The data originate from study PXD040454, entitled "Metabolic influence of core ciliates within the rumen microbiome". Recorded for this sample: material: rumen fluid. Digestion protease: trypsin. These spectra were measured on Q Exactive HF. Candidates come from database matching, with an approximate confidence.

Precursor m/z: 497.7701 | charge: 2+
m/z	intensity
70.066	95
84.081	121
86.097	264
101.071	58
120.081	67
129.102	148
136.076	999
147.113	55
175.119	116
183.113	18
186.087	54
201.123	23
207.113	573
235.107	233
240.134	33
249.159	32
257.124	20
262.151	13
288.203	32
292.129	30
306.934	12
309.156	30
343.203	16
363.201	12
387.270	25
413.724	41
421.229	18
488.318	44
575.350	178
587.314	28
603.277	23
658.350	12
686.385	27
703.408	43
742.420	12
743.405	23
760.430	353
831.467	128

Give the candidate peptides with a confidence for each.
YAGQSTVLR, 99%

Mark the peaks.
136.076 Imm-Y, 207.113 a2, 760.430 y7, 86.097 Imm-L/I, 235.107 b2, 575.350 y5, 831.467 y8, 175.119 y1, 101.071 Imm-Q, 186.087 int GQ, 488.318 y4, 703.408 y6, 288.203 y2, 292.129 b3, 686.385 y6-NH3, 387.270 y3, 201.123 int TV, 743.405 y7-NH3, 257.124 int AGQ, 183.113 int TV-H2O, 343.203 y6-H2O(2+), 742.420 y7-H2O